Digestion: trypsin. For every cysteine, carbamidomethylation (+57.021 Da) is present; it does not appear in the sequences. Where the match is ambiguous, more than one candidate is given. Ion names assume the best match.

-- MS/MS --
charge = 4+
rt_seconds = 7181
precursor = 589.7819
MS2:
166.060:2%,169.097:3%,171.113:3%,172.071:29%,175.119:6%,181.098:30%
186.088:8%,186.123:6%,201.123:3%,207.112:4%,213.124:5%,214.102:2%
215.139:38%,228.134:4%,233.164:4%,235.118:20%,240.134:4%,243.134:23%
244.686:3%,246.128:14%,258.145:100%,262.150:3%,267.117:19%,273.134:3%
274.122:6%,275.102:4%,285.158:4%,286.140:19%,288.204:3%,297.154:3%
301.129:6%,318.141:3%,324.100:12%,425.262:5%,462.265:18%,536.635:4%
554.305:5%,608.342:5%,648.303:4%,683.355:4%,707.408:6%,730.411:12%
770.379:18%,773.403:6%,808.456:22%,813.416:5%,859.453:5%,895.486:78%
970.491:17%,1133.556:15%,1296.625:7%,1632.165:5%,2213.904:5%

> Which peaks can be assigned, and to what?
175.119 -> y1 | 288.204 -> y2 | 425.262 -> y3 | 554.305 -> y4 | 683.355 -> y5 | 770.379 -> y6 | 970.491 -> y8 | 1133.556 -> y9 | 1296.625 -> y10 | 243.134 -> b2 | 215.139 -> a2

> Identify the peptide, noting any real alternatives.
1) IEYCIFPHYYSLSEEHLR: very strong

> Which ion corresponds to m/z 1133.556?
Ion: y9. m/z: 1133.556. Corresponds to the last 9 residues (YSLSEEHLR), charge 1+.